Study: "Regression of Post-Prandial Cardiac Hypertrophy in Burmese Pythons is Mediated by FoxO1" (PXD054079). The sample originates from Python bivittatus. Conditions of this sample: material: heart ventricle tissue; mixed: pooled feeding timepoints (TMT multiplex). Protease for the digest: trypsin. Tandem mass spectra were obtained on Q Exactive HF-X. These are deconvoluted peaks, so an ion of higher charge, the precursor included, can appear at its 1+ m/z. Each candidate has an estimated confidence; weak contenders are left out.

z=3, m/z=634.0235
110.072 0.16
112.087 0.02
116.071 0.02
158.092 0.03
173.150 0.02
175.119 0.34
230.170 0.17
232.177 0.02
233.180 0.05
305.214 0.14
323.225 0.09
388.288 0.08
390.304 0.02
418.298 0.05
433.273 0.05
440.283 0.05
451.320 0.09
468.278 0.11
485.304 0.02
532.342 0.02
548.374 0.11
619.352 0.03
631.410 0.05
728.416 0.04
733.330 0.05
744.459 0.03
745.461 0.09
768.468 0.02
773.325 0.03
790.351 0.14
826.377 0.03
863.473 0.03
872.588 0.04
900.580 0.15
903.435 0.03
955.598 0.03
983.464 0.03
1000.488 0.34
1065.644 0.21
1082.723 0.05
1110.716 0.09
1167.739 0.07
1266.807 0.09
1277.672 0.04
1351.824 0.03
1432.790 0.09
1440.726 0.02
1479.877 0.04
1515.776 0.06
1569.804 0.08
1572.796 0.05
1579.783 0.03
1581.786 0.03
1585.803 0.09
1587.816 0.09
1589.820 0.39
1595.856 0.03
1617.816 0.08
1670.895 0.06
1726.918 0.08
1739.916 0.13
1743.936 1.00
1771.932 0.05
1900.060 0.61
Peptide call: [+304.2071]-YK[+304.2071]PIGPSQMDR
Certainty: confident
Chemical formula: C72[13C]14H140N18[15N]4O23S | Precursor error: -2.5 ppm | Intensity explained: 39% | Cleavages seen: 8 of 10 | Protein: A-kinase anchor protein 2 isoform X4 (LOC103057419, A0A9F2PND9) | Peptide ends: one end was not made by the enzyme | Residues the ladder does not order: P6-S7, M9-D10
Annotated peaks: 112.087 -> R-NH3 immonium, 158.092 -> y1-NH3, 175.119 -> y1, 305.214 -> cleaved tag, 440.283 -> a1, 468.278 -> b1, 733.330 -> y6, 773.325 -> y7-NH3, 790.351 -> y7, 863.473 -> b10 2+, 872.588 -> a2, 900.580 -> b2, 903.435 -> y8, 983.464 -> y9-NH3, 1000.488 -> y9, 1082.723 -> a4, 1110.716 -> b4, 1167.739 -> b5, 1351.824 -> b7, 1432.790 -> y10, 1479.877 -> b8, 1900.060 -> p